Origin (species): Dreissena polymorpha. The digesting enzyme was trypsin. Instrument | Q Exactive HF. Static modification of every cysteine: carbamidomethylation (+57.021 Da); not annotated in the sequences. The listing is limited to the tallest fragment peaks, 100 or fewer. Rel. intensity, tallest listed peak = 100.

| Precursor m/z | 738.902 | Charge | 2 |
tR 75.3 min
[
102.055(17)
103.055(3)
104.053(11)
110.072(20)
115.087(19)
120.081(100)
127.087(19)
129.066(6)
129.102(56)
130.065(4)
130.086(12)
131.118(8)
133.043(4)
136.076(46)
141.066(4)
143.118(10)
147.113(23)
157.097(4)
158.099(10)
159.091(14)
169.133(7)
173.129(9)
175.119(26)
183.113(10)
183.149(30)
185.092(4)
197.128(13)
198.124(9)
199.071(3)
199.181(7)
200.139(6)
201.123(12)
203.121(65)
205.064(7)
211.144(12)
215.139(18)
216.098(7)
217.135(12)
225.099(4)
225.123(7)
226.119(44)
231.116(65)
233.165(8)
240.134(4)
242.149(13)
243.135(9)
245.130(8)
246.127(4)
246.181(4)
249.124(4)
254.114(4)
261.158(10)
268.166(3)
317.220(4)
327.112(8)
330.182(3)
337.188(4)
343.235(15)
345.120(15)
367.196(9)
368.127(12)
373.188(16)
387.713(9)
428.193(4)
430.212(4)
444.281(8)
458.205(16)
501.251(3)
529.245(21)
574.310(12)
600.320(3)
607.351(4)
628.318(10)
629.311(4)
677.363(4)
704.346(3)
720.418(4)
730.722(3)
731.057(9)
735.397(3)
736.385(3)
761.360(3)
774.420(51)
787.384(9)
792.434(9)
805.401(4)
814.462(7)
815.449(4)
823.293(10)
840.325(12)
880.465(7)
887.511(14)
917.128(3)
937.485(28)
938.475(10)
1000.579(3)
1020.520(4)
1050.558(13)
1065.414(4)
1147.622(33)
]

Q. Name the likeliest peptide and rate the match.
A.
1. MVVPLGCLYTPVK | very strong, 99%

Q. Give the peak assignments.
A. 147.11 -> y1 +K; 246.18 -> y2 +V; 343.24 -> y3 +P; 444.28 -> y4 +T; 607.35 -> y5 +Y; 720.42 -> y6 +L; 880.47 -> y7 +C; 937.49 -> y8 +G; 1050.56 -> y9 +L; 1147.62 -> y10 +P; 574.31 -> y10(2+); 231.12 -> b2 +MV; 330.18 -> b3 +V; 129.10 -> y1-18; 130.09 -> y1-17; 203.12 -> a2; 268.17 -> int. PLG; 428.19 -> int. PLGC; 704.35 -> int. PLGCLY; 104.05 -> M immonium; 133.04 -> C(cam) immonium; 136.08 -> Y immonium